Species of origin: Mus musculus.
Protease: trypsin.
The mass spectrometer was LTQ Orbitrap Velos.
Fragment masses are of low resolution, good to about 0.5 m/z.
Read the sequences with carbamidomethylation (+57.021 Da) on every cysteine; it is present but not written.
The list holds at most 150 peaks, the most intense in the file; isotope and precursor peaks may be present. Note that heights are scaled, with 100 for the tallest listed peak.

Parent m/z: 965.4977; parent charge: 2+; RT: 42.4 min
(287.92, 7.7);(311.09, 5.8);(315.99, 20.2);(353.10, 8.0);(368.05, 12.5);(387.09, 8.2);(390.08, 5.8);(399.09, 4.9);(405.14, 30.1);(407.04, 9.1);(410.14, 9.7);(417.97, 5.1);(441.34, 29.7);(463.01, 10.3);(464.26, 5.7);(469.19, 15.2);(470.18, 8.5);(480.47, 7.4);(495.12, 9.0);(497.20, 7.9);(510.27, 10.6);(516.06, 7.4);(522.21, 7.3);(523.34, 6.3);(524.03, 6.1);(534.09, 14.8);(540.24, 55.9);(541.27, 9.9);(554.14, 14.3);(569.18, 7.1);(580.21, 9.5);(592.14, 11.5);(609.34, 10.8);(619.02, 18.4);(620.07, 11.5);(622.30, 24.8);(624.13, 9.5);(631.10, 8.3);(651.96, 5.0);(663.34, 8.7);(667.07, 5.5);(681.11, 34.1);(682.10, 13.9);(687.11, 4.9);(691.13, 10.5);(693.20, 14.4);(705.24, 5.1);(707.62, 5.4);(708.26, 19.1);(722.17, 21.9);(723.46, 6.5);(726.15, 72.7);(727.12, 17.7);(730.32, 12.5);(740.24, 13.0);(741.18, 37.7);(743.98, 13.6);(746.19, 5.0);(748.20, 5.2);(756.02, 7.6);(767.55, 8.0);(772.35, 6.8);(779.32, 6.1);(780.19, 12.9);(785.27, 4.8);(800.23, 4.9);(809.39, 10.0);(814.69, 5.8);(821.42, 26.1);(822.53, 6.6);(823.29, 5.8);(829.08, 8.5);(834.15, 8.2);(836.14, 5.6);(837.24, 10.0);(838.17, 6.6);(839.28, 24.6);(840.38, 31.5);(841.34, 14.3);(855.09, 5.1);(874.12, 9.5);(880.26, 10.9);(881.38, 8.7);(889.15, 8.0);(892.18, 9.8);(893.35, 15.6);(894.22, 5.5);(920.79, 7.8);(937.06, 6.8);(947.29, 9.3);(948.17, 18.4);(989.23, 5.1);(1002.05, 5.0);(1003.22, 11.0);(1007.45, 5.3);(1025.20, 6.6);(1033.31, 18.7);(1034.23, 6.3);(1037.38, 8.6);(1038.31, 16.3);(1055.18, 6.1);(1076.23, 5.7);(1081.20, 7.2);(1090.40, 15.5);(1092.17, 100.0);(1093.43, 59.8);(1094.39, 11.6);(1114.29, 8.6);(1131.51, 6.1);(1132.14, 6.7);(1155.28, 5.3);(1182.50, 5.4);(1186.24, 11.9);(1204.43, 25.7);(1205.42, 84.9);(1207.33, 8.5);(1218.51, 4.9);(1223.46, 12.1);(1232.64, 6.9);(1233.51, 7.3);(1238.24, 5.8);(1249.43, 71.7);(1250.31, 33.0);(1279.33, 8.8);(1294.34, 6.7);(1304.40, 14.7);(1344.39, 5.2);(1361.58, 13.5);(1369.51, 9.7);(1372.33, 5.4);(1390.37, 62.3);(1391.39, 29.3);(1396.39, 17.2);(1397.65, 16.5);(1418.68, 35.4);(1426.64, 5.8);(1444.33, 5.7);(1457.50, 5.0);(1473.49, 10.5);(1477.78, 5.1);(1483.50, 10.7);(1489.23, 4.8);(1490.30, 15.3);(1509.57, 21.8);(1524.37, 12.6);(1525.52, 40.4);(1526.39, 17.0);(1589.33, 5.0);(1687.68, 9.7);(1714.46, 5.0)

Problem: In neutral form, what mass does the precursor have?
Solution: 1928.981 Da; that is (m/z − 1.00728) times 2.

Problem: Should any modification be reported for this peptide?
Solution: No modifications to list.

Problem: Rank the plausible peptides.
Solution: AKQIVWNGPVGVFEWEA
Assignment confidence: confident, 99%
Next best: -

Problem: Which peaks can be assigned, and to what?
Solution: 311.09 (b3-NH3), 387.09 (y3-H2O), 405.14 (y3), 441.34 (b4), 516.06 (y4-H2O), 522.21 (b5-H2O), 534.09 (y4), 540.24 (b5), 541.27 (b5 iso1), 681.11 (y5), 682.10 (y5 iso1), 708.26 (b6-H2O), 726.15 (b6), 727.12 (b6 iso1), 780.19 (y6), 837.24 (y7), 838.17 (y7 iso1), 840.38 (b7), 841.34 (b7 iso1), 880.26 (b8-NH3), 1033.31 (y9), 1034.23 (y9 iso1), 1090.40 (y10), 1093.43 (b10), 1094.39 (b10 iso1), 1204.43 (y11), 1232.64 (b12-NH3), 1249.43 (b12), 1250.31 (b12 iso1), 1390.37 (y12), 1391.39 (y12 iso1), 1525.52 (b14), 1526.39 (b14 iso1)